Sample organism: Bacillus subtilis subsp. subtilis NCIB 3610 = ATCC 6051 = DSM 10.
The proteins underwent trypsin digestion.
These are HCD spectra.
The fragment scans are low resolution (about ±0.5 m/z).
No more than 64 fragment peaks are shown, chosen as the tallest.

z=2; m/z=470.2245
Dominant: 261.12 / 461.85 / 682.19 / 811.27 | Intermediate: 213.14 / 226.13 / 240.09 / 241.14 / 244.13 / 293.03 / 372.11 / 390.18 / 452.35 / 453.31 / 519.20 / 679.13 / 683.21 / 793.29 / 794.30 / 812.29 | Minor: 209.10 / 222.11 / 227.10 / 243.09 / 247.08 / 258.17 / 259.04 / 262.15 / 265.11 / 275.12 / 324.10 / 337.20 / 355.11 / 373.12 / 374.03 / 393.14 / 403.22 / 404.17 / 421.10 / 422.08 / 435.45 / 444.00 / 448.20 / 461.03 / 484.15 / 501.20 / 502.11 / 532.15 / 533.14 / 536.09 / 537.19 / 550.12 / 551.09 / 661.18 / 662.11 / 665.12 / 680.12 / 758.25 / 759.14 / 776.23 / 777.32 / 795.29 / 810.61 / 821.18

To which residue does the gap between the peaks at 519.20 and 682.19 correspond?
Observed difference: 162.99. Matching residue: tyrosine (Y). Residue mass: 163.06.

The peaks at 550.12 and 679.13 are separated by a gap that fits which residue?
Between the peaks lies a gap of 129.01, matching glutamate (E), for which the residue mass is 129.04.

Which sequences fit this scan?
{"KEYEENK": "99%"}

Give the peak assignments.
[(261.12, "y2"), (390.18, "y3"), (519.20, "y4"), (682.19, "y5"), (811.27, "y6"), (258.17, "b2"), (421.10, "b3"), (550.12, "b4"), (679.13, "b5"), (793.29, "b6"), (243.09, "y2-H2O"), (244.13, "y2-NH3"), (372.11, "y3-H2O"), (501.20, "y4-H2O"), (240.09, "b2-H2O"), (403.22, "b3-H2O"), (404.17, "b3-NH3"), (532.15, "b4-H2O"), (533.14, "b4-NH3"), (661.18, "b5-H2O"), (776.23, "b6-NH3"), (393.14, "a3"), (680.12, "b5 13C"), (683.21, "y5 13C"), (812.29, "y6 13C")]